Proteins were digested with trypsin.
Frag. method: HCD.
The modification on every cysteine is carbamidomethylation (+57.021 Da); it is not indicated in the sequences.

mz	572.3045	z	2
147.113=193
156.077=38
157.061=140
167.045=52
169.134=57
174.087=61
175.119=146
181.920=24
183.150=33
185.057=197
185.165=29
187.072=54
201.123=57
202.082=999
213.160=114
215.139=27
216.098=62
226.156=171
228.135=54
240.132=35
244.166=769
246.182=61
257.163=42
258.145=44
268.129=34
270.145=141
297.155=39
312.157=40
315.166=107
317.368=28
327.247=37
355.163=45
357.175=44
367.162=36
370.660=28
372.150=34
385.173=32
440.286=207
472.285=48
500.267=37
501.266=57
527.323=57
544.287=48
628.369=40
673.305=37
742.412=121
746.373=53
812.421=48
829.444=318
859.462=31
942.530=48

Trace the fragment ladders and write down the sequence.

Charge 2+ and m/z 572.3045 put the neutral mass of the precursor at 1142.594 Da.

The y ions, taken from the C-terminus, build up from water plus a proton (19.018):
y1 147.113: +128.095 = K
y2 244.166: +97.053 = P
y4 440.286: +196.120 = possibly P + V
y5 527.323: +87.037 = S
y6 628.369: +101.046 = T
y7 742.412: +114.043 = N
y8 829.444: +87.032 = S
y9 942.530: +113.086 = L/I
The last y ion falls 201.07 short of MH+, which corresponds to possibly N + S

Stepping through the b ions from the N-terminus, beginning from a proton (1.007):
b2 202.082: +201.075 = possibly N + S
b3 315.166: +113.084 = L/I

Together the steps give (201.075 Da)LSNTS(196.120 Da)PK, with each open stretch written as its mass. L = Leu or Ile.

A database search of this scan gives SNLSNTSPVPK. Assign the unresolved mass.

SN weighs 201.075, for the gap of 201.075.
PV weighs 196.121, for the gap of 196.120.
Total: 1142.593 Da calculated, 1142.594 Da from the precursor.

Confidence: 0.99
Peak labels: 147.113 = y1, 174.087 = a2, 185.057 = b2-NH3, 201.123 = internal-LS, 202.082 = b2, 216.098 = internal-NT, 226.156 = y2-H2O, 228.135 = internal-NL, 244.166 = y2, 297.155 = b3-H2O, 315.166 = b3, 385.173 = b4-NH3, 440.286 = y4, 527.323 = y5, 628.369 = y6, 742.412 = y7, 812.421 = y8-NH3, 829.444 = y8, 942.530 = y9